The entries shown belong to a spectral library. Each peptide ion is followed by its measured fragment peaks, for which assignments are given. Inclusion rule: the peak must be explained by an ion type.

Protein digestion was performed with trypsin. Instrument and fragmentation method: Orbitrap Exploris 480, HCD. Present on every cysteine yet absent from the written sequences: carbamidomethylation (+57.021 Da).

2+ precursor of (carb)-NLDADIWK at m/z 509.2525
(158.056; 1.00) <b1>
(333.192; 0.96) <y2>
(747.367; 0.80) <y6>
(632.340; 0.69) <y5>
(159.092; 0.50) <W immonium>
(147.113; 0.37) <y1>
(302.098; 0.36) <internal DAD>
(415.181; 0.34) <internal LDAD>
(860.450; 0.27) <y7>
(446.276; 0.25) <y3>
(130.061; 0.22) <a1>
(130.086; 0.20) <y1-NH3>
(369.140; 0.20) <b3-NH3>
(129.102; 0.17) <y1-H2O>
(561.302; 0.17) <y4>
(316.165; 0.13) <y2-NH3>
(201.123; 0.10) <internal LD-CO>
(187.071; 0.08) <internal DA>
(271.140; 0.08) <b2>
(315.183; 0.07) <y2-H2O>
(254.113; 0.07) <b2-NH3>
(229.118; 0.07) <internal LD>
(486.233; 0.06) <internal ADIW>
Certainty: very likely, 85%